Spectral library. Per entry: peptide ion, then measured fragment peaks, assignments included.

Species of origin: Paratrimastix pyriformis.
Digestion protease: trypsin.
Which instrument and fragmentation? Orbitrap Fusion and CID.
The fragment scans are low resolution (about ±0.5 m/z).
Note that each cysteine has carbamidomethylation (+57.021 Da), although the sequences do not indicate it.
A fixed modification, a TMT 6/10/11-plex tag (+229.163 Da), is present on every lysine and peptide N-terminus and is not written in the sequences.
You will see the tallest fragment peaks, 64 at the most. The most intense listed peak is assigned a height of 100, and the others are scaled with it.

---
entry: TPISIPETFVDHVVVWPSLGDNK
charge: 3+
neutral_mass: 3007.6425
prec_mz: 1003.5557
moz: [331.39,490.39,599.49,628.40,662.34,723.44,741.46,742.21,770.18,775.57,784.22,790.84,819.68,820.58,824.41,826.19,833.74,862.44,869.01,869.67,874.04,882.89,883.54,884.42,918.80,923.71,932.83,934.33,935.87,946.54,958.92,959.59,960.76,967.38,968.39,987.33,991.91,1025.65,1026.39,1068.85,1074.46,1102.72,1127.67,1128.82,1134.87,1145.71,1146.74,1147.99,1203.83,1244.86,1245.88,1260.78,1314.91,1315.99,1339.71,1340.47,1343.95,1344.89,1345.72,1427.78,1429.97,1431.01,1431.88,1443.03]
i: [4,10,3,4,7,4,7,4,8,2,38,5,5,3,6,3,59,8,2,3,3,37,43,4,6,6,100,4,2,3,6,68,31,4,2,8,2,6,9,3,3,3,3,4,6,42,15,4,2,21,11,6,4,5,4,13,29,14,3,3,14,8,3,3]
label: ["b1+","y2+",null,"b4+","y4+","b5-H2O+","b5+",null,null,"y5+","b12++",null,null,null,null,null,"b13++","y6+",null,null,null,"b14++",null,null,null,null,"b15++",null,null,null,null,"y7+","y7+ 13C",null,null,null,null,"b16++",null,"b8+",null,null,"y8-H2O+",null,"y18++","y8+","y8+ 13C",null,null,"y9+","y9+ 13C",null,"b10+",null,"y22++",null,"y10+","y10+ 13C",null,null,"b11+","b11+ 13C",null,"y11+"]
Estimated confidence: 99%